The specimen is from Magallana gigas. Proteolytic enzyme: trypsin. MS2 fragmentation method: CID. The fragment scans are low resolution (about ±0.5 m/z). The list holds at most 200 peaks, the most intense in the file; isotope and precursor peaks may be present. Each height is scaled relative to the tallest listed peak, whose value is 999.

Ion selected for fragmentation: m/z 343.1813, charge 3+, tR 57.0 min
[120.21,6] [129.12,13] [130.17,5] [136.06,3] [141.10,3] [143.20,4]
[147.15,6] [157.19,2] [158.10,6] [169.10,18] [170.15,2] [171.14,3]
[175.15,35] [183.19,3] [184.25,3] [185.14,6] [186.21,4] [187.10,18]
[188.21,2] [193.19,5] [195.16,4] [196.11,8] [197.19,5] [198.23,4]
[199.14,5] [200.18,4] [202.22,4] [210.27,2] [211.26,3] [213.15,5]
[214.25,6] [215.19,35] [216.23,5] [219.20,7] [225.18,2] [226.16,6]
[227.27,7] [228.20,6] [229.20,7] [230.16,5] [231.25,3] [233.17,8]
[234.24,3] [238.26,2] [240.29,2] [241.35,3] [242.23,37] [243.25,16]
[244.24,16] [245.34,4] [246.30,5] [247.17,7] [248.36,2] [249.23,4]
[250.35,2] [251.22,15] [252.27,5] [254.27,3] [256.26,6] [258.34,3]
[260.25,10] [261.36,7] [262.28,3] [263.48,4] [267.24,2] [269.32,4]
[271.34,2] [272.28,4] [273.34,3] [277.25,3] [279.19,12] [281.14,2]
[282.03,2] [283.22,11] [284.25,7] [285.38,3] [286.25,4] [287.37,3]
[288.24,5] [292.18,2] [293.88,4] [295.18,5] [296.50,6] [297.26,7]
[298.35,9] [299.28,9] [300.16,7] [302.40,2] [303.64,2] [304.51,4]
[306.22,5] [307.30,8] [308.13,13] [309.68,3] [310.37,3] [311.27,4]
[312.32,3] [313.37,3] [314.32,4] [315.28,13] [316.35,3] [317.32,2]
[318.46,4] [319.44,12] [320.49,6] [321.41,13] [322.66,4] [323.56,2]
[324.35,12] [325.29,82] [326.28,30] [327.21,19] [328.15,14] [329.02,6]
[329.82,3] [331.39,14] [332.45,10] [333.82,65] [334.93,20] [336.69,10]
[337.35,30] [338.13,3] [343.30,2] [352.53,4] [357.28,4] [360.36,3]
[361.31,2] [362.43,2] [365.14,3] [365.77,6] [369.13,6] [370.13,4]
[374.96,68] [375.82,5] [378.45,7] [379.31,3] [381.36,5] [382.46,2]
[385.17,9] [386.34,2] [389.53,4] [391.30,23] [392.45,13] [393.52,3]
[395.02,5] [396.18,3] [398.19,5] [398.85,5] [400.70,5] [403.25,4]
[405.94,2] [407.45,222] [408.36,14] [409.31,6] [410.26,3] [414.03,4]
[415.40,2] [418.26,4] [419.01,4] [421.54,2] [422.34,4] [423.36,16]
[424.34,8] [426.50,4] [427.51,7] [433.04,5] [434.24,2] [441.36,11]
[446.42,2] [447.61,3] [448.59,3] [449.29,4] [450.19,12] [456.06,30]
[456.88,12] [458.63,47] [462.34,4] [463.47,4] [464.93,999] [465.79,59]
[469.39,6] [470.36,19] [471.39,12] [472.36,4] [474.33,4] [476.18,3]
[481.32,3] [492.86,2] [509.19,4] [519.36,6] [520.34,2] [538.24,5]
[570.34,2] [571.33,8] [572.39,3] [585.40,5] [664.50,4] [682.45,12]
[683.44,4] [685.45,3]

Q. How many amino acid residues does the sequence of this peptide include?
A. Residue count: 8.

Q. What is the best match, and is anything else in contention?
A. VDMYKFPK
Estimated confidence: very high, 99%

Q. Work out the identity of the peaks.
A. 215.19 is b_2; 337.35 is precursor-18(3+); 391.30 is y_3; 407.45 is y_6(2+); 464.93 is y_7(2+)

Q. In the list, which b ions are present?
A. b2.

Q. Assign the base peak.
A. That's y_7(2+) at m/z 464.93, in other words the last 7 residues (DMYKFPK), charge 2+.

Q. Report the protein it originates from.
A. Uncharacterized protein (A0A8W8IC03), residues 218 to 225; it is shared, with other genes numbering 1.

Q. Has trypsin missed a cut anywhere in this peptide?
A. Uncut after K5; total 1.